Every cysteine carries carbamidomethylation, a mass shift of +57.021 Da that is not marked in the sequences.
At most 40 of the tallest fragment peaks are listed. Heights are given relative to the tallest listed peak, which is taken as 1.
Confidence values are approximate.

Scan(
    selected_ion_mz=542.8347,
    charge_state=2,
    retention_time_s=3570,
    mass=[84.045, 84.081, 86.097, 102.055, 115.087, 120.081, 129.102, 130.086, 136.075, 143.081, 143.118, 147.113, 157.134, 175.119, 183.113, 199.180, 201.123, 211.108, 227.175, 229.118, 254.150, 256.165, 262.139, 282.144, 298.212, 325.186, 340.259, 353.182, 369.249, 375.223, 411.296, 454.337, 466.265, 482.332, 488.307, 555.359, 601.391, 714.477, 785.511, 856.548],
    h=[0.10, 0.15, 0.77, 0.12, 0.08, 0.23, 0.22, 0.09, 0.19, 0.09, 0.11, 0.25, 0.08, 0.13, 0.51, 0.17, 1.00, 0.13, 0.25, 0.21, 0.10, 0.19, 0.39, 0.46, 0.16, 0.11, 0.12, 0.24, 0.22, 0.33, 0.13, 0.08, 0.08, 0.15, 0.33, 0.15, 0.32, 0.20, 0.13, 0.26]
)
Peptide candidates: {"EVAALLLIDK": "99%"}
Calculated mass: 1083.6540 Da
Precursor mass error: +0.8 ppm
Bonds covered: 8 of 9
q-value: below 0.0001
Protein match: Rubisco expression protein (cbbX, A0A6B9XT36)
Residues whose order the peaks leave open: E1-V2
Ions assigned:
201.12	a2
86.10	immonium L/I
282.14	b3-H2O
262.14	y2
375.22	y3
488.31	y4
601.39	y5
856.55	y8
227.18	int(LL)
147.11	y1
353.18	b4-H2O
129.10	y1-H2O
369.25	int(AALL)
229.12	b2
714.48	y6
256.17	int(AAL)
199.18	int(LL-CO)
298.21	int(ALL)
84.08	immonium K-NH3
211.11	b2-H2O
411.30	int(ALLL)
785.51	y7
102.06	a1
340.26	int(LLL)
84.05	immonium E-H2O
143.08	int(AA)
130.09	y1-NH3
115.09	int(AA-CO)
466.27	b5-H2O

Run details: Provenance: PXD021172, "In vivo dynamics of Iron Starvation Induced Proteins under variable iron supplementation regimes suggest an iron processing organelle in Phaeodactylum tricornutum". Origin (species): Phaeodactylum tricornutum. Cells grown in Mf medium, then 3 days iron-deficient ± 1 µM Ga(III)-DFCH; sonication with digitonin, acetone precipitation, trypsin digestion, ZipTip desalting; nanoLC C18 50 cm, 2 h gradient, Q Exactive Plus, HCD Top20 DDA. Experimental condition: material: cells. Digestion of the proteins employed trypsin. Note that the instrument was Q Exactive Plus.